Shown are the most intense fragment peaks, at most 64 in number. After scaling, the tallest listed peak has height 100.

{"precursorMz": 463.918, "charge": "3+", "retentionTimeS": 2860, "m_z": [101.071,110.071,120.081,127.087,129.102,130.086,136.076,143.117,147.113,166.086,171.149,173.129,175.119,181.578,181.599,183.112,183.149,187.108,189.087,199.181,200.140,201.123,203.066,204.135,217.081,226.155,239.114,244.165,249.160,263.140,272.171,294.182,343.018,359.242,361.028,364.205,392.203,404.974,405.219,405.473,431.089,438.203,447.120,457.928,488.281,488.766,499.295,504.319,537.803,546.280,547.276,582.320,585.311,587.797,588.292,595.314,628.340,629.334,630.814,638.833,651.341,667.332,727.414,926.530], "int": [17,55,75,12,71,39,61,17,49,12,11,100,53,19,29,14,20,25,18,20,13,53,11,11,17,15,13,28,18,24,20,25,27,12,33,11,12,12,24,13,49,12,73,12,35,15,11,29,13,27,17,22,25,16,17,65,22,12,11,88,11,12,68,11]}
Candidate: LSDVNDNKPIFK, firm
PTMs: none
Chemical formula: C62H100N16O20
Backbone bonds with an ion: 7 of 11
Source protein: Cadherin-19 (CDH19, Q9H159)
Location: 246-257
Taxon: Homo sapiens
Stretches of unproven order: V4-K8
Peak assignments: 120.081 is imm. F | 129.102 is y1-H2O | 130.086 is y1-NH3 | 147.113 is y1 | 173.129 is a2 | 183.112 is b2-H2O | 201.123 is b2 | 204.135 is y3 2+ | 294.182 is y2 | 504.319 is y4 | 537.803 is y9 2+ | 595.314 is y10 2+ | 638.833 is y11 2+

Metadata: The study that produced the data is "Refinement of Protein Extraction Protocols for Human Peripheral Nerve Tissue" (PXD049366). The sample under study is from Homo sapiens. Sample details: material: sural nerve tissue, fresh frozen; extract: RIPA buffer then 8 M urea, Bullet Blender; dose: 10000 µg tissue. Digestion enzyme: trypsin. Run on Orbitrap Eclipse, fragmented with HCD.